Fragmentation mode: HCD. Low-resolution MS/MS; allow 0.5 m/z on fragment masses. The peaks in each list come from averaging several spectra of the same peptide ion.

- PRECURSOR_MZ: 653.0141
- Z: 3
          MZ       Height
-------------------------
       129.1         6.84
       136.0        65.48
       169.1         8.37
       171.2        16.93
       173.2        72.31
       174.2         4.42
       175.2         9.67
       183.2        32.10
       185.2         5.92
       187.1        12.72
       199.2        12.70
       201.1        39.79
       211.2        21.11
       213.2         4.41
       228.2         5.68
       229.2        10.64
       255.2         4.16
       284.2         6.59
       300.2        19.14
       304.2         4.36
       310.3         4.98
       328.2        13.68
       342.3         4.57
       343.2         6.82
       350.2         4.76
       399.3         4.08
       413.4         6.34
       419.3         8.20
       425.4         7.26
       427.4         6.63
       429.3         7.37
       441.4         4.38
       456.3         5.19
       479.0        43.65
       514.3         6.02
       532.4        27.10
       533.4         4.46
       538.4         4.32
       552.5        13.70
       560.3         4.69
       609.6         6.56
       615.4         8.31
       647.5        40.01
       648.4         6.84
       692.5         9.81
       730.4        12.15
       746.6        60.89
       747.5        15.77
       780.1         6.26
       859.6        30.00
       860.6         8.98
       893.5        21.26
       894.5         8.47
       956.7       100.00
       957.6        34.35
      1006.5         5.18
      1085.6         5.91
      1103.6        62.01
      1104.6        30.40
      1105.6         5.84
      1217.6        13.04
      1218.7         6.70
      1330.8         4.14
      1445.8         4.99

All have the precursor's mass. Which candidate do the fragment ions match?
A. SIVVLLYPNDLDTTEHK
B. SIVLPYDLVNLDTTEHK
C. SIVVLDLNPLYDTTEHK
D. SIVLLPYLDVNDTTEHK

C, sequence SIVVLDLNPLYDTTEHK. How many b and y ions match? 10 for A, 9 for B, 17 for C and 7 for D.

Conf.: very high, 99%
What each peak is:
129.1,y1-H2O+
136.0,immonium Y
173.2,a2+
183.2,b2-H2O+
201.1,b2+
284.2,y2+
300.2,b3+
399.3,b4+
413.4,y3+
514.3,y4+
552.5,y9++
615.4,y5+
647.5,precursor-H2O+++
730.4,y6+
780.1,y13++
893.5,y7+
894.5,y7+ iso1
1006.5,y8+
1085.6,y9-H2O+
1103.6,y9+
1104.6,y9+ iso1
1217.6,y10+
1218.7,y10+ iso1
1330.8,y11+
1445.8,y12+